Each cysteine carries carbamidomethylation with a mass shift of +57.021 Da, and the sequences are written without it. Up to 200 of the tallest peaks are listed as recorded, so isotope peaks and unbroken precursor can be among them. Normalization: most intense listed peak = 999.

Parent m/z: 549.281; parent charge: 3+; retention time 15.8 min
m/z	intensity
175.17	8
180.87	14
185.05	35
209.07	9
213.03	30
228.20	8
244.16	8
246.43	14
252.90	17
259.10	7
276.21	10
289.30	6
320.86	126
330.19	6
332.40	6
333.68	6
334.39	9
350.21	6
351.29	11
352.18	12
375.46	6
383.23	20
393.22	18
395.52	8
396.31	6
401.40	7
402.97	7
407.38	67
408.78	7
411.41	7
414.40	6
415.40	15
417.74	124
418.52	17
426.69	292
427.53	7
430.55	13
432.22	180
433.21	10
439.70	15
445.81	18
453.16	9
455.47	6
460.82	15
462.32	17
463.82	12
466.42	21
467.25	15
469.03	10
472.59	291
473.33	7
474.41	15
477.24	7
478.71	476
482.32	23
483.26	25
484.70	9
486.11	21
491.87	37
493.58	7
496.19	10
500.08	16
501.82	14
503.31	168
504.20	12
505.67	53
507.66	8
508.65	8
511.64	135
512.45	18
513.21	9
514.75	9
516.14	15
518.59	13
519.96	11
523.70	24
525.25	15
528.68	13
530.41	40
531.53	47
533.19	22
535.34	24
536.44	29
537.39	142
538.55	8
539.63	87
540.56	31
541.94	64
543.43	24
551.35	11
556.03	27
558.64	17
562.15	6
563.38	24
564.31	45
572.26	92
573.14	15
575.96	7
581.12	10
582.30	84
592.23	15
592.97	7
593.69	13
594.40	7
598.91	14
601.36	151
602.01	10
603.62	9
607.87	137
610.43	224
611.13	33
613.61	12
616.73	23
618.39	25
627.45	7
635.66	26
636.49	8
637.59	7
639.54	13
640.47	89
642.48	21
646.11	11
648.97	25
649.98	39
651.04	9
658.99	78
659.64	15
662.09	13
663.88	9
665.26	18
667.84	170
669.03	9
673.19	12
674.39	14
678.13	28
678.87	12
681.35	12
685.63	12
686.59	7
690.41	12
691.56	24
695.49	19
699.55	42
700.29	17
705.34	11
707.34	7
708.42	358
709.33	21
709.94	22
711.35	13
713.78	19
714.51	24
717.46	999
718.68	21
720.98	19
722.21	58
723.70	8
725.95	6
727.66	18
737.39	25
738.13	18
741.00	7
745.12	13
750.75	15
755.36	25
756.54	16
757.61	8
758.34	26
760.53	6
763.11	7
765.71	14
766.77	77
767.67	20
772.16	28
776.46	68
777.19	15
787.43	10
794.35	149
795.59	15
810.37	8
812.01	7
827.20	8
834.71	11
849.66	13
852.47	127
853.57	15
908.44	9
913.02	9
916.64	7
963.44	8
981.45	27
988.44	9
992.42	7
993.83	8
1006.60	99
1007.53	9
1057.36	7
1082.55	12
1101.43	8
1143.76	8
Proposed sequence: IVVDHTEPDHAGSIR - 0.99
Modified residues: none
Intensity explained: 58%
Protein: Flavo-diiron protein FprA1 (fprA1, A0A136WHT4)
Position in protein: 76-90
Taxon: Anaerotignum neopropionicum
Measured neutral mass: 1644.821 Da
Specificity: one end was not made by the enzyme
Fragment ions:
717.46 → y13²⁺
478.71 → y13³⁺
708.42 → y13-H2O²⁺
426.69 → y8²⁺
610.43 → y11²⁺
432.22 → y4
667.84 → y12²⁺
503.31 → y5
601.36 → y11-H2O²⁺
794.35 → b7
607.87 → b11²⁺
511.64 → y14³⁺
852.47 → y8
320.86 → y6²⁺
417.74 → y8-H2O²⁺
1006.60 → b9
572.26 → b10²⁺
640.47 → y6
776.46 → b7-H2O
541.94 → y10²⁺
564.31 → b5
213.03 → b2
981.45 → y9
755.36 → y7
756.54 → y7 iso1
853.57 → y8 iso1
504.20 → y5 iso1
433.21 → y4 iso1
1007.53 → b9 iso1

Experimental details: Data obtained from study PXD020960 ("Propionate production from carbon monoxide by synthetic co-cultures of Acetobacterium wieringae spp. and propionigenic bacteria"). Organisms in this study: Acetobacterium wieringae and Anaerotignum neopropionicum DSM 3847. Experimental condition: strain: Acetobacterium wieringae strain JM + Anaerotignum neopropionicum DSM 3847; material: cell pellet; treatment: carbon monoxide with 20 mM acetate; medium: basal medium with 1 mM formate, 0.1 g/L yeast extract, 20 mM acetate, CO/N2/CO2 (50:30:20) headspace; time: day 15; extract: SDS lysate, in-gel trypsin digest; fraction: gel slice 1. Proteins were subjected to digestion with trypsin. Spectra from LTQ Orbitrap, fragmentation method CID. Fragment m/z values are accurate only to about 0.5.